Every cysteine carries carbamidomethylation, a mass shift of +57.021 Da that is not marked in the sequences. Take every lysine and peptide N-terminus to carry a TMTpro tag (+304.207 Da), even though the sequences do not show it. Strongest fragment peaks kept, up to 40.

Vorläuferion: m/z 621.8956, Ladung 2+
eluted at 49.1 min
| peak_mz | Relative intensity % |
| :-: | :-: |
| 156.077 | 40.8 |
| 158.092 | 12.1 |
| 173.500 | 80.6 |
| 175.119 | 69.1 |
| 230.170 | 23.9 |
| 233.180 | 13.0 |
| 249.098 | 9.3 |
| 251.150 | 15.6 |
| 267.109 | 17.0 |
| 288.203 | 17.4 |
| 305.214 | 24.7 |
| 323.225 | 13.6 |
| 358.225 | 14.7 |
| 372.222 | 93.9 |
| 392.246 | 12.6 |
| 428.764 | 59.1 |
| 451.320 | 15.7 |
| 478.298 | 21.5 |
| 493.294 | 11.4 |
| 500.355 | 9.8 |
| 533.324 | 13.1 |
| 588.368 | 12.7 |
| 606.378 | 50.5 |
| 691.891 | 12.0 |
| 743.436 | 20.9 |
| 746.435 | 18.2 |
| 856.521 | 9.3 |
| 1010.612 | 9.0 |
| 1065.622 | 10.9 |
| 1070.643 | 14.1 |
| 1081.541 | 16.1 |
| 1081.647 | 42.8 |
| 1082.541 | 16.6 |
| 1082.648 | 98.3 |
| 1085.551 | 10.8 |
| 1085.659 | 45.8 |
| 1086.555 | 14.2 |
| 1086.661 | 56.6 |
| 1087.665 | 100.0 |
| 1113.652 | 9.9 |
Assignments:
175.119: y1 +R
288.203: y2 +L
500.355: y4 +LV
392.246: b1 +S
493.294: b2 +T
606.378: b3 +L
743.436: b4 +H
372.222: b4²⁺
856.521: b5 +L
428.764: b5²⁺
478.298: b6²⁺ +V
158.092: y1-NH3
588.368: b3-H2O
305.214: cleaved tag
Possible identities:
  STLHLVLR | high
Modifications: only the fixed ones | Formula: C50[13C]7H100N14[15N]2O14 | Monoisotopic mass: 1241.7780 Da | Error: -1.1 ppm | Observed mass: 1241.777 Da

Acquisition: The sample derives from Rattus norvegicus. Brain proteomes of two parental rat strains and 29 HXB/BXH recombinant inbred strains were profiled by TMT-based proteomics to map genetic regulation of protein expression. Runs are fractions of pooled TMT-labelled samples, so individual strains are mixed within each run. Sample conditions: material: whole brain. The peptides result from digestion with trypsin. Spectra were acquired by HCD fragmentation; the instrument was Orbitrap Fusion.